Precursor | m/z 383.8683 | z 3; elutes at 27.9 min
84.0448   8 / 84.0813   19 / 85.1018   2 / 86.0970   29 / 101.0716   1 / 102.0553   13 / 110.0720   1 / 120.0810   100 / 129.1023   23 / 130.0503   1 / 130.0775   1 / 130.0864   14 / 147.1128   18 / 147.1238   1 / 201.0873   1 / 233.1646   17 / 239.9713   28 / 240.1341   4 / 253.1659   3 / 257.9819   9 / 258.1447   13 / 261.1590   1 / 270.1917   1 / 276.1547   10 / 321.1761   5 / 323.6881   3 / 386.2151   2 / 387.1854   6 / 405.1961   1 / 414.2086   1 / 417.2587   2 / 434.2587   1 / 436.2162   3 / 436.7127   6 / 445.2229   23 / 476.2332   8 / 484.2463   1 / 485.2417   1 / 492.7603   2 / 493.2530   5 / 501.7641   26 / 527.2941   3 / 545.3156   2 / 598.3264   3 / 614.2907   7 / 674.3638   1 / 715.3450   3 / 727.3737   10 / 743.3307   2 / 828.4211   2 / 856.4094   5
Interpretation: FIRQEAEEK - firm
Mods: none; Theoretical neutral mass: 1148.5826 Da; Share of listed intensity explained: 80%; Bonds covered: 8 of 8; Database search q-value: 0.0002; Observed mass: 1148.583 Da; Order taken from the database: none
Marked peaks: {"84.0448": "immonium E-H2O", "84.0813": "immonium K-NH3", "86.0970": "immonium L/I", "101.0716": "immonium Q", "102.0553": "immonium E", "120.0810": "immonium F", "129.1023": "y1-H2O", "130.0864": "y1-NH3", "147.1128": "y1", "201.0873": "int(EA)", "233.1646": "a2", "258.1447": "y2-H2O", "261.1590": "b2", "270.1917": "int(IR)", "276.1547": "y2", "387.1854": "y3-H2O", "405.1961": "y3", "414.2086": "int(RQE)", "417.2587": "b3", "436.2162": "y7-H2O++", "436.7127": "y7-NH3++", "445.2229": "y7++", "476.2332": "y4", "485.2417": "int(RQEA)", "492.7603": "y8-H2O++", "493.2530": "y8-NH3++", "501.7641": "y8++", "527.2941": "int(IRQE)", "545.3156": "b4", "674.3638": "b5"}

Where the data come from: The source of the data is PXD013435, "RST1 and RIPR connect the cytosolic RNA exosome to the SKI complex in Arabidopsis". Sample species: Arabidopsis thaliana. Experimental condition: strain: Col-0; material: flower buds. Protein digestion was performed with trypsin. The measurements were made on Q Exactive.